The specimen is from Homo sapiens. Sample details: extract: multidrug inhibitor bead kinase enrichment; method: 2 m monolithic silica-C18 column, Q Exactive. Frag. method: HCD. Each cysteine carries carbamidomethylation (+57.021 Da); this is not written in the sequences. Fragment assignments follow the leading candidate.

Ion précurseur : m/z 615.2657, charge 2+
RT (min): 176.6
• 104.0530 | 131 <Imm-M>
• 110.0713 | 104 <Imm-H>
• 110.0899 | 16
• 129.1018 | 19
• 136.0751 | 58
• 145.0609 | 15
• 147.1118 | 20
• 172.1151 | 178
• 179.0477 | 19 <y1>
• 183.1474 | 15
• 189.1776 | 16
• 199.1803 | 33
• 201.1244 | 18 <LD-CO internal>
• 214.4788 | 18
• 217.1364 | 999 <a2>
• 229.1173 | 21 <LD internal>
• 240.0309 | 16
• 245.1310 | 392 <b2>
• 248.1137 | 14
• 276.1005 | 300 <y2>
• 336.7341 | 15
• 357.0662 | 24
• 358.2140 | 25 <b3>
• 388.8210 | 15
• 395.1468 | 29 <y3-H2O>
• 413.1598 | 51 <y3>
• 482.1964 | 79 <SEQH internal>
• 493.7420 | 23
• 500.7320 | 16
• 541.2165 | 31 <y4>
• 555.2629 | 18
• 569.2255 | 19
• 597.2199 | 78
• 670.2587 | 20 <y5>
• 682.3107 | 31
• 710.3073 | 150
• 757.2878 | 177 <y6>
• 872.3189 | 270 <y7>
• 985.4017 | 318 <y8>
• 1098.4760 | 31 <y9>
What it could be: {"MLLDSEQHPC": "near certain, 99%"}
Mods: only the fixed ones; Elemental formula: C50H80N14O18S2; Precursor error: -3.9 ppm; Matched intensity: 79%; Bond coverage: 9 of 9; Observed mass: 1228.517 Da; Stretches of unproven order: none